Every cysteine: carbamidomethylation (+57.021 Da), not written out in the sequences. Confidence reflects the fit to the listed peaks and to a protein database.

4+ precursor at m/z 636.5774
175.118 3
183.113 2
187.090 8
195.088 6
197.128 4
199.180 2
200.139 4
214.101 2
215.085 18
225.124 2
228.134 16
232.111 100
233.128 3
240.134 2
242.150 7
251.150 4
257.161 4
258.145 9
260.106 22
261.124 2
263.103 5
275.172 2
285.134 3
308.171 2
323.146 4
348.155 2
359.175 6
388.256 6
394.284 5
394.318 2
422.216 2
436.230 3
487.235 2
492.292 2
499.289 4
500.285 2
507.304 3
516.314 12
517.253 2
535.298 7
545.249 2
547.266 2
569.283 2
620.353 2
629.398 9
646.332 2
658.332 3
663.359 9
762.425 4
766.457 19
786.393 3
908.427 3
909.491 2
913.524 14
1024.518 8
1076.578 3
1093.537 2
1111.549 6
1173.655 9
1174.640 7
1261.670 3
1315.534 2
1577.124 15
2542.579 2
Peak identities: 275.17 [y2 +QK] | 388.26 [y3 +L] | 516.31 [y4 +Q] | 629.40 [y5 +I] | 766.46 [y6 +H] | 913.52 [y7 +F] | 260.11 [b2 +CV] | 359.18 [b3 +V] | 487.24 [b4 +Q] | 257.16 [y2-H2O] | 258.15 [y2-NH3] | 499.29 [y4-NH3] | 232.11 [a2] | 195.09 [internal GH] | 200.14 [internal VQ-CO] | 228.13 [internal VQ] | 233.13 [internal PY-CO] | 242.15 [internal QI] | 251.15 [internal HI] | 261.12 [internal PY] | 263.10 [internal FD] | 285.13 [internal FH] | 308.17 [internal IGH] | 323.15 [internal GHQ] | 348.16 [internal SPY] | 422.22 [internal GHQV] | 436.23 [internal QIGH] | 492.29 [internal HIQL] | 545.25 [internal PYFH] | 658.33 [internal PYFHI] | 786.39 [internal PYFHIQ]
Ranked matches: {"CVVQIGHQVFDSPYFHIQLQK": "99%"}
Modified residues: only the fixed ones
Mass error: +0.5 ppm
Explained intensity: 66%
Bonds covered: 9 of 20

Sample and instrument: The sample was taken from Schistosoma mansoni. Sample details: material: esophageal fragment; time: adult, 45 days after mouse infection. The digestion used trypsin.